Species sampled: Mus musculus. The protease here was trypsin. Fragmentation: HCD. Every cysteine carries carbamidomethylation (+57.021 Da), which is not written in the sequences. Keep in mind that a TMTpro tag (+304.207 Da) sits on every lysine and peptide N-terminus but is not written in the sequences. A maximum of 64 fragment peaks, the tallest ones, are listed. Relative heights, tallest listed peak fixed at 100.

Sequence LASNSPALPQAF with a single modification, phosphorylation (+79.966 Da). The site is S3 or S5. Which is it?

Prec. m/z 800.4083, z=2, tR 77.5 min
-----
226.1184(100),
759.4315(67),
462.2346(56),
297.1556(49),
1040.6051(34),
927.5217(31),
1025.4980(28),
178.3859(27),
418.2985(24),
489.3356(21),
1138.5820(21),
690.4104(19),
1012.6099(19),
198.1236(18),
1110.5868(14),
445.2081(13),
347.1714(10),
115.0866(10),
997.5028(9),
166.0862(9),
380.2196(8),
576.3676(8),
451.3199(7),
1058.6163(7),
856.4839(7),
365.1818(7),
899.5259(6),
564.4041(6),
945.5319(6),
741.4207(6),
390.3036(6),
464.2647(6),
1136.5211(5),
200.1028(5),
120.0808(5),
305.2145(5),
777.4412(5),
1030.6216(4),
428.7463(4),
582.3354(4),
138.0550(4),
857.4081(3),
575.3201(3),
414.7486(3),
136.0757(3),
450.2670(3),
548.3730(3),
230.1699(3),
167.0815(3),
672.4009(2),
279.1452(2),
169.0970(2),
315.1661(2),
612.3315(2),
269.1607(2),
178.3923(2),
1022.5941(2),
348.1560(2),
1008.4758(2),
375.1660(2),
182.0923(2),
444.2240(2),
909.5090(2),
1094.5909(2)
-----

The modification sits at S5, so the peptide is LASNS[+79.9663]PALPQAF. The fragment evidence, b3 at 576.3676 and b4 at 690.4104, agrees with S5 but not with S3.

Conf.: very strong, 99%
Interpreted peaks:
226.1184,int. PQ
759.4315,b5-H3PO4
462.2346,y4
297.1556,int. PQA
1040.6051,b8-H3PO4
927.5217,b7-H3PO4
1025.4980,b7
418.2985,b1
489.3356,b2
1138.5820,b8
690.4104,b4
198.1236,int. PQ-CO
1110.5868,a8
445.2081,y4-NH3
347.1714,y3-H2O
997.5028,a7
166.0862,y1
576.3676,b3
856.4839,b6-H3PO4
365.1818,y3
390.3036,a1
200.1028,int. QA
120.0808,imm F
305.2145,intact tag
857.4081,b5
575.3201,y5
548.3730,a3
672.4009,b4-H2O
169.0970,int. PA
348.1560,y3-NH3
1008.4758,b7-NH3
444.2240,y4-H2O